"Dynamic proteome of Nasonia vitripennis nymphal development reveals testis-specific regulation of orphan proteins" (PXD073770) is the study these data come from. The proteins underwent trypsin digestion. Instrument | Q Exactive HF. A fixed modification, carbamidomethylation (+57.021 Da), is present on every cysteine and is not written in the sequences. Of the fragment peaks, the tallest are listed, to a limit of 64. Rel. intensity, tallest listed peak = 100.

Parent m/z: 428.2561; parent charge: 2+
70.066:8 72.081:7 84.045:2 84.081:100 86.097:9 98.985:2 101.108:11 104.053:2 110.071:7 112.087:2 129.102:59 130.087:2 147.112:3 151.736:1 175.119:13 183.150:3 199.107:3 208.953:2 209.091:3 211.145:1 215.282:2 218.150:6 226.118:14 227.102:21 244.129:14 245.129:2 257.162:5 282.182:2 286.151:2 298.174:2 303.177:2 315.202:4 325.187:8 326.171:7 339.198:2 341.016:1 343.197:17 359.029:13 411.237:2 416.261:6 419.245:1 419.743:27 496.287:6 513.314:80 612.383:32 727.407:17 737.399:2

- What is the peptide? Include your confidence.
  KDVPLQR - 99%

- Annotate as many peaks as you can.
  70.066 is imm(P); 72.081 is imm(V); 84.045 is imm(Q-17); 84.081 is imm(K-17); 86.097 is imm(L/I); 101.108 is a1; 112.087 is imm(R-17); 175.119 is y1; 183.150 is internal PL-28; 211.145 is internal PL; 226.118 is b2-18; 227.102 is b2-17; 244.129 is b2; 257.162 is y4^2; 286.151 is y2-17; 303.177 is y2; 315.202 is a3; 325.187 is b3-18; 326.171 is b3-17; 343.197 is b3; 416.261 is y3; 419.743 is precursor-17^2; 496.287 is y4-17; 513.314 is y4; 612.383 is y5; 727.407 is y6

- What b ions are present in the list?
  b2 and b3.

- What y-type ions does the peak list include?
  y1, y2, y3, y4, y5 and y6.

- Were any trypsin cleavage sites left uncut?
  The chain stayed uncut after K1, which makes 1.

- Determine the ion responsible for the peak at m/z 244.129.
  m/z 244.129 is labelled b2, which refers to the first 2 residues (KD), charge 1+.